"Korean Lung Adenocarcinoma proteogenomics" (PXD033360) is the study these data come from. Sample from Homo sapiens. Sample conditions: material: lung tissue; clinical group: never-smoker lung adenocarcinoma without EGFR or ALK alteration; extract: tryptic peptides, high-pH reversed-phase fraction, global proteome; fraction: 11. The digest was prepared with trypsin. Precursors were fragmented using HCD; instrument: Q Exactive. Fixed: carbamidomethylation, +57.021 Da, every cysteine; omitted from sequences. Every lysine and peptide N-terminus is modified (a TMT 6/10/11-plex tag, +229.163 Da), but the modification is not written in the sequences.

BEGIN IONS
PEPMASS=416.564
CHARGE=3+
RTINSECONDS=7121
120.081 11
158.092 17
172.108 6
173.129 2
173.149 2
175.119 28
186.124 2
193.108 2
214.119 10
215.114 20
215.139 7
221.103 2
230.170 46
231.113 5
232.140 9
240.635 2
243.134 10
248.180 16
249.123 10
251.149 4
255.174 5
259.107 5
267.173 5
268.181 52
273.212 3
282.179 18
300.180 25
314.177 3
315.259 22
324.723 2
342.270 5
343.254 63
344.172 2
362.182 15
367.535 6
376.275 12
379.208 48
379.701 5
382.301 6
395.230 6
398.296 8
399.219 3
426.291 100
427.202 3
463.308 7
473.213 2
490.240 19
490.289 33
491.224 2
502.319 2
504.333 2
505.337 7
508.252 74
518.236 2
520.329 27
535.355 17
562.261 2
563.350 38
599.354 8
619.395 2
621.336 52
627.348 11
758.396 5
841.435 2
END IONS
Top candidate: LM(ox)HLEFGR (prob. 99%)
Monoisotopic mass: 1246.6695 Da
Share of listed intensity explained: 70%
Order not fixed by the main ion series: none
Fragment matches: 120.081 [F immonium] | 158.092 [y1-NH3] | 175.119 [y1] | 215.114 [y2-NH3] | 215.139 [int(LE-CO)] | 230.170 [tag ion] | 232.140 [y2] | 243.134 [int(LE)] | 251.149 [int(HL)] | 314.177 [b3++] | 315.259 [a1] | 343.254 [b1] | 362.182 [y3-NH3] | 379.208 [y3] | 379.701 [y6++] | 395.230 [prec-CH4SO+++] | 426.291 [b2-CH4SO] | 490.240 [y4-H2O] | 490.289 [b2] | 491.224 [y4-NH3] | 508.252 [y4] | 563.350 [b3-CH4SO] | 599.354 [a3] | 621.336 [y5] | 627.348 [b3] | 758.396 [y6] | 841.435 [y7-CH4SO]